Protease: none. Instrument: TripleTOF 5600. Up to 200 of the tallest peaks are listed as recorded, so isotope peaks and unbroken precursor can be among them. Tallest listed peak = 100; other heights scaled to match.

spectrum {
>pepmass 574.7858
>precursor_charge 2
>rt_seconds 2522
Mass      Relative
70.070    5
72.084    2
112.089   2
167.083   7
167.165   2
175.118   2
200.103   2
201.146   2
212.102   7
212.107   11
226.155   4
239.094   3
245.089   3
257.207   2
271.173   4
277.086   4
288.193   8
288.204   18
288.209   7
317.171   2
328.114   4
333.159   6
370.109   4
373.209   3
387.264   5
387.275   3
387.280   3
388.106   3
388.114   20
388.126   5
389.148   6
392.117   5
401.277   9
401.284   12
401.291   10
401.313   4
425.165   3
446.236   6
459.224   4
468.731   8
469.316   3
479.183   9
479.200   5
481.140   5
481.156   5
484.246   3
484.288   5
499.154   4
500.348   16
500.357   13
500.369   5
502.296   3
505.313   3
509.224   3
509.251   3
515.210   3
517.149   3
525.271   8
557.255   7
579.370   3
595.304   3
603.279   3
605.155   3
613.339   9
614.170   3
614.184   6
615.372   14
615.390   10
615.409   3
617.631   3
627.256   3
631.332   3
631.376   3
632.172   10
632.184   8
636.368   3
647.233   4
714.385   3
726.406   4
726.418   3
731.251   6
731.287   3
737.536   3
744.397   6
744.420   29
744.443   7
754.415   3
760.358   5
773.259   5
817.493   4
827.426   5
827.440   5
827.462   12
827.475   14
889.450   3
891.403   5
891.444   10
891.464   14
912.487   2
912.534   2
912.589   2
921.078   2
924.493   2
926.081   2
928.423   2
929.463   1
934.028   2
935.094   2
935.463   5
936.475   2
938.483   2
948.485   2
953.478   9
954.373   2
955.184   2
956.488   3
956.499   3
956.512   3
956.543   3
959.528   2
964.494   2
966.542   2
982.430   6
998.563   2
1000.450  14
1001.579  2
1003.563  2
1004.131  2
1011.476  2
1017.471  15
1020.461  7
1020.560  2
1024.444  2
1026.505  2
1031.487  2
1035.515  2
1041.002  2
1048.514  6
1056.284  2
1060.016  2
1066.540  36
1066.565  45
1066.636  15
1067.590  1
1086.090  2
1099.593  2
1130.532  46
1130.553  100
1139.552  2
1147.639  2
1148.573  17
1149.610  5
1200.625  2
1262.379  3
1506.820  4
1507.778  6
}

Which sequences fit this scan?
QEM[Oxidation]EDVIRL
Chance of being right: 99%

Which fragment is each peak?
288.20 is y2; 1148.57 is parent; 1017.47 is b8; 891.46 is y7; 1000.45 is b8-NH3; 500.36 is y4; 401.28 is y3; 827.46 is y7-CH4SO; 615.39 is y5; 953.48 is b8-CH4SO; 632.18 is b5-NH3; 446.24 is y7^2; 731.25 is b6-NH3; 726.42 is y6-H2O; 956.51 is y8-CH4SO